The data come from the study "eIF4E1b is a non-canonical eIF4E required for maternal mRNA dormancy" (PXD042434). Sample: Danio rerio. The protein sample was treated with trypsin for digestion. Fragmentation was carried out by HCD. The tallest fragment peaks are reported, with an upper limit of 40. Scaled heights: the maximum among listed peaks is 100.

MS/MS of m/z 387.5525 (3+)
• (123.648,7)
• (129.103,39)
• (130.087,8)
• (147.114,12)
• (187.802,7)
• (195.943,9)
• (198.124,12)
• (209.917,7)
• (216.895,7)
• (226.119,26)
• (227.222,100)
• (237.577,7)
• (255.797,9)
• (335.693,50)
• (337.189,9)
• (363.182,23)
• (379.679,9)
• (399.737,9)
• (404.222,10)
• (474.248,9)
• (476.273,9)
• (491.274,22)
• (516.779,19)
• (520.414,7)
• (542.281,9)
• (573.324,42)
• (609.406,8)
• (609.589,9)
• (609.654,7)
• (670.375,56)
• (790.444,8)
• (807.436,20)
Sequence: KPQHPPLSEK
Reliability: 99%
Mods: none
Molecular formula: C52H85N15O15
Calculated monoisotopic mass: 1159.6350 Da
Precursor mass error: +0.6 ppm
Cleavages seen: 7 of 9
Protein: Leupaxin (lpxn, A0A8N7TEQ5)
Protein positions: 131-140
Species: Danio rerio
Neutral mass: 1159.636 Da
Peaks accounted for:
• (123.648,7) (unknown)
• (129.103,39) (y1-H2O)
• (130.087,8) (y1-NH3)
• (147.114,12) (y1)
• (187.802,7) (unknown)
• (195.943,9) (unknown)
• (198.124,12) (int PQ-CO)
• (209.917,7) (unknown)
• (216.895,7) (unknown)
• (226.119,26) (int PQ)
• (227.222,100) (unknown)
• (237.577,7) (unknown)
• (255.797,9) (unknown)
• (335.693,50) (y6++)
• (337.189,9) (b3-NH3)
• (363.182,23) (y3)
• (379.679,9) (unknown)
• (399.737,9) (b7++)
• (404.222,10) (y7++)
• (474.248,9) (b4-NH3)
• (476.273,9) (y4)
• (491.274,22) (b4)
• (516.779,19) (y9++)
• (520.414,7) (unknown)
• (542.281,9) (unknown)
• (573.324,42) (y5)
• (609.406,8) (unknown)
• (609.589,9) (unknown)
• (609.654,7) (unknown)
• (670.375,56) (y6)
• (790.444,8) (unknown)
• (807.436,20) (y7)